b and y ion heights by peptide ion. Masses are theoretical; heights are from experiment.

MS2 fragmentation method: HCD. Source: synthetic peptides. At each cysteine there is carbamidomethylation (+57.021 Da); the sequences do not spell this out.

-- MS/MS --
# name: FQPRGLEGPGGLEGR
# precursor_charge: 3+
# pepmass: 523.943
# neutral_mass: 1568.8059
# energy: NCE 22
Peak m/z, Abundance, label
647.847, 100, y13++
276.134, 16, b2+
343.185, 11, y7++
371.696, 7, y8++
885.458, 6, b8+
828.436, 5, b7+
588.310, 4, y6+
685.363, 3, y7+
361.183, 2, y3+
443.233, 2, b8++
531.289, 2, y5+
711.876, 2, y14++
742.384, 2, y8+
414.722, 1, b7++

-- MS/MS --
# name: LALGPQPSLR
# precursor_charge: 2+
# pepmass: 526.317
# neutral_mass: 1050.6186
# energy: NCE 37
Peak m/z, Abundance, label
472.288, 100, y4+
754.421, 93, y7+
697.399, 51, y6+
185.128, 47, b2+
867.505, 34, y8+
349.203, 23, y6++
600.346, 12, y5+
938.542, 12, y9+
175.119, 11, y1+
377.714, 7, y7++
375.235, 3, y3+
288.203, 2, y2+
298.213, 2, b3+
355.234, 2, b4+
434.256, 1, y8++

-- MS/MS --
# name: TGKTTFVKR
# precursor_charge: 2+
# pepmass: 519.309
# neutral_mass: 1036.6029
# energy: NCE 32
Peak m/z, Abundance, label
751.446, 100, y6+
650.398, 42, y5+
175.119, 41, y1+
468.785, 24, y8++
440.274, 23, y7++
549.351, 18, y4+
388.219, 13, b4+
287.171, 11, b3+
402.282, 8, y3+
303.214, 4, y2+
376.227, 4, y6++
879.541, 4, y7+
159.076, 3, b2+
735.404, 3, b7+

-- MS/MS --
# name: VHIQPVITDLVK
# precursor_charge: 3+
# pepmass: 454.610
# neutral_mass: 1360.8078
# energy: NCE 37
Peak m/z, Abundance, label
478.277, 100, b4+
237.135, 73, b2+
350.219, 60, b3+
575.340, 32, y5+
688.424, 32, y6+
246.181, 21, y2+
147.113, 17, y1+
359.265, 12, y3+
474.292, 11, y4+
239.642, 6, b4++
674.398, 6, b6+
288.169, 4, b5++
787.492, 2, y7+

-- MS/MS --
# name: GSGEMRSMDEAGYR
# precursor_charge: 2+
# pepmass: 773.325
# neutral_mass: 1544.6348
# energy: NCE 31
Peak m/z, Abundance, label
595.283, 100, y5+
951.366, 86, b9+
608.266, 69, y10++
466.241, 48, y4+
928.383, 37, y8+
175.119, 36, y1+
1080.408, 31, b10+
1208.467, 20, b12+
618.266, 10, b6+
841.351, 10, y7+
1371.530, 10, b13+
331.125, 9, b4+
1151.446, 9, b11+
710.310, 8, y6+
395.204, 6, y3+
338.182, 5, y2+
701.298, 5, y12++
836.339, 5, b8+
462.165, 4, b5+
145.061, 2, b2+